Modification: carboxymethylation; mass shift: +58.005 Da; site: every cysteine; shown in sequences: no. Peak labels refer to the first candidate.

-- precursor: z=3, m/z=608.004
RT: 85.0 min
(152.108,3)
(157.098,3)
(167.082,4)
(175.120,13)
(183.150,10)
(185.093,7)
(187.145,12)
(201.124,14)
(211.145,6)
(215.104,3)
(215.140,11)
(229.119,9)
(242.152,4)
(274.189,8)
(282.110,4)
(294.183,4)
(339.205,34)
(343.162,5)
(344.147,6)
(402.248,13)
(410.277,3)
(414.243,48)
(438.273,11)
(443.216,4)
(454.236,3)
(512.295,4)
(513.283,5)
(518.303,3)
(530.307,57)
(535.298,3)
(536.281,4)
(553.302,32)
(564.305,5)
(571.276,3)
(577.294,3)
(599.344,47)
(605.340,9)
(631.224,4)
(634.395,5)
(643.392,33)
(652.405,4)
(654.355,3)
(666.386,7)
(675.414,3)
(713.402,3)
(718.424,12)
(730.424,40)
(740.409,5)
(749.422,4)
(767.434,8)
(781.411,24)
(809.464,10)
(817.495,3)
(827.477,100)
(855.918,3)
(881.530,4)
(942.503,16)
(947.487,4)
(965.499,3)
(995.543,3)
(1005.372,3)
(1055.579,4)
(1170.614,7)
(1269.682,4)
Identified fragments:
ion	m/z
y7	827.477
y4	530.307
y7^2+	414.243
y6	730.424
internal-PLQ	339.205
y5	643.392
internal-PLQVD	553.302
y8	942.503
internal-SI	201.124
y1	175.120
y3	402.248
a2	187.145
b2	215.140
internal-PLQV	438.273
y7-H2O	809.464
internal-PL-CO	183.150
internal-DI	229.119
y2	274.189
b7	767.434
y10	1170.614
internal-PS	185.093
internal-PLQVDI	666.386
internal-DID	344.147
internal-PL	211.145
y4-NH3	513.283
b6-H2O	634.395
internal-QVD	343.162
b6	652.405
internal-LQ	242.152
y11	1269.682
b7-H2O	749.422
internal-PS-H2O	167.082
b3-H2O	294.183
y4-H2O	512.295
internal-VDID	443.216
internal-VD	215.104
internal-PS-CO	157.098
b9	995.543
y10-NH3^2+	577.294
y6-NH3	713.402
Possible identities:
* LTPLQVDIDPSIQQVR 0.99
Modifications: none
Formula: C80H136N22O26
Monoisotopic mass: 1820.9996 Da
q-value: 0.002
Measured neutral mass: 1820.990 Da
Termini: one end was not made by the enzyme
Stretches of unproven order: L1-T2, P3-Q5

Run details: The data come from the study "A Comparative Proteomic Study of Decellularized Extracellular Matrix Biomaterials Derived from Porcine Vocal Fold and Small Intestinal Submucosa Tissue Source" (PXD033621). Sample organism: Sus scrofa. Sample conditions: material: vocal fold; treatment: decellularized. Protease: trypsin. The peptides were measured on Orbitrap Fusion.